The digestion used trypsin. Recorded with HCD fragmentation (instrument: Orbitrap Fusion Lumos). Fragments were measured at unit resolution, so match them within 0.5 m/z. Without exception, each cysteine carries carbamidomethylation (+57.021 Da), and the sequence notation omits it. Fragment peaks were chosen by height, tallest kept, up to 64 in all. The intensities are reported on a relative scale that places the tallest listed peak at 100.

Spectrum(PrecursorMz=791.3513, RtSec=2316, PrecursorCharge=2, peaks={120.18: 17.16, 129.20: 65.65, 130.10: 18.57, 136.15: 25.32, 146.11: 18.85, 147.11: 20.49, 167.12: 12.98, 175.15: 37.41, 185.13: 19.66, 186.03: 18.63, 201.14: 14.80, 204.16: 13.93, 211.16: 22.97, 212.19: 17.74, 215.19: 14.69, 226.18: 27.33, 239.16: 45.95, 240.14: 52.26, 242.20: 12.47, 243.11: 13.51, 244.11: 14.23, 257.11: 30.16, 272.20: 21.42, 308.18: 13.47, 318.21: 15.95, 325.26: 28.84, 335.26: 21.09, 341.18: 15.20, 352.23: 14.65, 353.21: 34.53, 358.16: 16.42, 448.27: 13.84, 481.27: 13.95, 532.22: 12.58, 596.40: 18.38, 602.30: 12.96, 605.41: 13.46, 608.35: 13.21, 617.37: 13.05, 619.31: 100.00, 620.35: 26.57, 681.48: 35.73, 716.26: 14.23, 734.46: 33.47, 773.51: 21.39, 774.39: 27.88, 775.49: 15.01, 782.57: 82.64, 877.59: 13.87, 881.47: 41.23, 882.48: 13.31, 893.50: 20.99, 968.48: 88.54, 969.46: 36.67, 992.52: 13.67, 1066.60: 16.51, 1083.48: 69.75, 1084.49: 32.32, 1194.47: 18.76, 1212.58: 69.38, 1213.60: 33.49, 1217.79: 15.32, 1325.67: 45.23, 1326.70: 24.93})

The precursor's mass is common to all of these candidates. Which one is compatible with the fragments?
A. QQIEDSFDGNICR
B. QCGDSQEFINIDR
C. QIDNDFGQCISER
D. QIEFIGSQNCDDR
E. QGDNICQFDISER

A = QQIEDSFDGNICR.

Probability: 0.99
Interpreted peaks: 120.18 is immonium F, 175.15 is y1, 239.16 is b2-18, 240.14 is b2-17, 257.11 is b2, 318.21 is y2-17, 335.26 is y2, 352.23 is b3-18, 353.21 is b3-17, 448.27 is y3, 481.27 is b4-18, 596.40 is b5-18, 602.30 is y5-17, 619.31 is y5, 620.35 is y5 isotope, 734.46 is y6, 782.57 is prec-18^2+, 881.47 is y7, 882.48 is y7 isotope, 968.48 is y8, 969.46 is y8 isotope, 992.52 is a9, 1083.48 is y9, 1084.49 is y9 isotope, 1212.58 is y10, 1213.60 is y10 isotope, 1325.67 is y11, 1326.70 is y11 isotope